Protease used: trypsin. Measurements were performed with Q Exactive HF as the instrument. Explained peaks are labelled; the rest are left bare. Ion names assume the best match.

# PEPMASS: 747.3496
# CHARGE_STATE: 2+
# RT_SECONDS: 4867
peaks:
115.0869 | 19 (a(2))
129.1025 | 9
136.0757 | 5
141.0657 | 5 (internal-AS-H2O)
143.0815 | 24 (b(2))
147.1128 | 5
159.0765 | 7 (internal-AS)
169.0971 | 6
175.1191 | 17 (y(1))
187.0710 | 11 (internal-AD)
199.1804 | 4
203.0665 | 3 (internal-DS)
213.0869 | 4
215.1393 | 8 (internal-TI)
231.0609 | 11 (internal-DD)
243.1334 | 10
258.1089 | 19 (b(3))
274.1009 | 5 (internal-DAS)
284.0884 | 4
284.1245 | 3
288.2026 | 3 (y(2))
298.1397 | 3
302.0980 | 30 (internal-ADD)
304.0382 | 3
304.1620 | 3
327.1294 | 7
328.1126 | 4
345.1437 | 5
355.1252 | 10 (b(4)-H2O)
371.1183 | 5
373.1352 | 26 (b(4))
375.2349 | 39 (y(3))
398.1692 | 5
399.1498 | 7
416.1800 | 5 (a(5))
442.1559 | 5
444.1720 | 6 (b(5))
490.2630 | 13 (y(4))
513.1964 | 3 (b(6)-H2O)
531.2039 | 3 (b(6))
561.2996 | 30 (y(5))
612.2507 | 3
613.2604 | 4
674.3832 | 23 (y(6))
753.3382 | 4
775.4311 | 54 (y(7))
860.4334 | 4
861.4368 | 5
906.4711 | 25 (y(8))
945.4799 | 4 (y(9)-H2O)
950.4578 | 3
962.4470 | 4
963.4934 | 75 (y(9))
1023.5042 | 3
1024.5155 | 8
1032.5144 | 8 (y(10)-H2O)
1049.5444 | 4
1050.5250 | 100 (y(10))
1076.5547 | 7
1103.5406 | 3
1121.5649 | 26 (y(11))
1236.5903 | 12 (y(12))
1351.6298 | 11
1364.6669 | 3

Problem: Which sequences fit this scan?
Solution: AADDASGMTIADSLR
Match confidence: 99%

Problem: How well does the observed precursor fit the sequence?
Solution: Since the calculated m/z is 747.3487, the error works out to +1.3 ppm.

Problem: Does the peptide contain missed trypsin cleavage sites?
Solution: Zero missed sites.

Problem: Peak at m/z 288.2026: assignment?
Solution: That's y(2) at m/z 288.2026, in other words the last 2 residues (LR), charge 1+.